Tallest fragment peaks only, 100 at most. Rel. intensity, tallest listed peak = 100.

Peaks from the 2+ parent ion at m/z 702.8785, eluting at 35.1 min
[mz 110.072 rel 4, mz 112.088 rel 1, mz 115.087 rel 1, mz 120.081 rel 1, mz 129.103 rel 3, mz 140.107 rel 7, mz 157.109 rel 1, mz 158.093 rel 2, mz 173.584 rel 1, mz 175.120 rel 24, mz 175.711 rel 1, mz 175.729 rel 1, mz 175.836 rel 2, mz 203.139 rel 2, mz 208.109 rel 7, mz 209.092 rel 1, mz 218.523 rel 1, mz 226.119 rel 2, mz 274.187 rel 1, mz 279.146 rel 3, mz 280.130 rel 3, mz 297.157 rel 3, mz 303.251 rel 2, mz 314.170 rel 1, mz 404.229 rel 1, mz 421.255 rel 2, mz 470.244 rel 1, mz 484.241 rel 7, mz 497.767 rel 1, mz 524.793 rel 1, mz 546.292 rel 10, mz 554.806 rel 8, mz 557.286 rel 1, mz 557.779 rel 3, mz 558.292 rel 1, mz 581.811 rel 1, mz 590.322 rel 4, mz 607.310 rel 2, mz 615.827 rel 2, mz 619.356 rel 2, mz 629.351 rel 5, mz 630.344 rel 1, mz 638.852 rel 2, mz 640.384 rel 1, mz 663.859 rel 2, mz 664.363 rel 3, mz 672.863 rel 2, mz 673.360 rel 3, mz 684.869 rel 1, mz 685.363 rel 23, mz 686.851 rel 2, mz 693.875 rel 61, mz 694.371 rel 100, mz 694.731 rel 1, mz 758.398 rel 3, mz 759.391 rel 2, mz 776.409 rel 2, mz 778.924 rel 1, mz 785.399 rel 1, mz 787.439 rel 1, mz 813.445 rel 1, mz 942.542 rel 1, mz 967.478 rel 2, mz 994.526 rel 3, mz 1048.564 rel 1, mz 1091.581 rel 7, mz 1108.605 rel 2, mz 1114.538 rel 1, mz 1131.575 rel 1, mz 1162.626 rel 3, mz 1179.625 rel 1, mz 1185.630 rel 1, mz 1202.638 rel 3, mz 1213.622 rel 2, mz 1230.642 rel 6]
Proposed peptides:
  QPAPPREAHFVR	0.99
Formula: C63H97N21O16; Monoisotopic mass: 1403.7422 Da; Precursor mass error: +0.2 ppm; Matched intensity: 78%; Backbone bonds with an ion: 8 of 11; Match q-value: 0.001; Protein: Large ribosomal subunit protein eL21 (RPL21, P46778); Species: Homo sapiens; Observed mass: 1403.742 Da; Order not shown by the fragments: P4-R6, A8-H9
Peak assignments: imm. H at 110.072 | imm. R-NH3 at 112.088 | imm. F at 120.081 | y1-H2O at 157.109 | y1-NH3 at 158.093 | y1 at 175.120 | b2-H2O at 208.109 | b2-NH3 at 209.092 | b2 at 226.119 | y2 at 274.187 | b3-H2O at 279.146 | b3-NH3 at 280.130 | b3 at 297.157 | y3-NH3 at 404.229 | y3 at 421.255 | b9-NH3²⁺ at 484.241 | y8-NH3²⁺ at 497.767 | y9-NH3²⁺ at 546.292 | y9²⁺ at 554.806 | b10-H2O²⁺ at 557.286 | b10-NH3²⁺ at 557.779 | y10-NH3²⁺ at 581.811 | y10²⁺ at 590.322 | b11-NH3²⁺ at 607.310 | b11²⁺ at 615.827 | y5 at 629.351 | b6-NH3 at 630.344 | y11²⁺ at 638.852 | p-H2O²⁺ at 693.875 | p-NH3²⁺ at 694.371 | y6 at 758.398 | b7 at 776.409 | b9-NH3 at 967.478 | y8-NH3 at 994.526 | y9-NH3 at 1091.581 | y9 at 1108.605 | b10-NH3 at 1114.538 | b10 at 1131.575 | y10-NH3 at 1162.626 | b11-NH3 at 1213.622 | b11 at 1230.642

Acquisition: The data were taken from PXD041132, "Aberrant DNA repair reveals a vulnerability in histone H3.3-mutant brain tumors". The origin of the sample is Homo sapiens. Sample details: strain: U2OS; material: cells (histone gel bands from total extract). The protein sample was treated with trypsin for digestion. Instrument: Q Exactive HF; fragmentation: HCD.